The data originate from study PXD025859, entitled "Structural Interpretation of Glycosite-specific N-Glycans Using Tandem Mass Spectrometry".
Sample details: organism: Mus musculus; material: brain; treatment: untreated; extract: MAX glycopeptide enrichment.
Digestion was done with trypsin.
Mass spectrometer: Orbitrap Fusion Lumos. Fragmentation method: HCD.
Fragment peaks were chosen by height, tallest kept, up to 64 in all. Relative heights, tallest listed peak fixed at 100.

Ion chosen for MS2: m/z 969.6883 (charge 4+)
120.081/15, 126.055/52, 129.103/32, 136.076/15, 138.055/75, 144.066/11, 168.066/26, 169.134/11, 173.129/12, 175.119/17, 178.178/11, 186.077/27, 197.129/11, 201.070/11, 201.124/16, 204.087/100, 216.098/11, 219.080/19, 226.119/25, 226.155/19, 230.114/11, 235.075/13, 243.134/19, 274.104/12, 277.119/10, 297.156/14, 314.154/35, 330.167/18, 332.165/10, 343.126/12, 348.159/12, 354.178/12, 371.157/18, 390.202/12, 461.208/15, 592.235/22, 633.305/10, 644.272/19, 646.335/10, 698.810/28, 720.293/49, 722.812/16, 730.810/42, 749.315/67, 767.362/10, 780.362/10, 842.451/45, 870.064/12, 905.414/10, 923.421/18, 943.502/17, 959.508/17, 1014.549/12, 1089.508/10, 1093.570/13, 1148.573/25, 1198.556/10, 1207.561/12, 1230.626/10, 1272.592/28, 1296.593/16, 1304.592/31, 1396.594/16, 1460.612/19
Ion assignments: 175.12 y1 +R, 592.24 y4 +PC[Carbamidomethyl]C[Carbamidomethyl], 720.29 y5 +Q, 1460.61 y12, 730.81 y12^2, 1198.56 y22^2, 1304.59 y24^2 +PN[Deamidated], 870.06 y24^3, 219.08 b2 +MS, 332.17 b3 +L, 461.21 b4 +E, 780.36 b7 +FAT, 698.81 y12-64^2, 1272.59 y24-64^2, 201.07 b2-18, 314.15 b3-18, 230.11 int ATG, 274.10 int TGD, 330.17 int SLE, 348.16 int EFA, 390.20 int LEF, 644.27 int PGVQM[Oxidation]D, 120.08 Imm-F
Likeliest peptide: MSLEFATGDSTQPN[Deamidated]GGLSHTGTPKPPGVQM[Oxidation]DQPC[Carbamidomethyl]C[Carbamidomethyl]R, probability 90%
Modified residues: deamidation on N14, oxidation on M30, carbamidomethylation on C34 and carbamidomethylation on C35
Formula: C159H251N47O58S4
Error: +5.7 ppm
Protein match: Endophilin-A1 (Sh3gl2, Q62420)
Residues: 261-296
Species: Mus musculus
Residues the ladder does not order: M1-S2, F5-T7, G8-Q12, P13-N14, G15-K24, P25-D31, P33-C35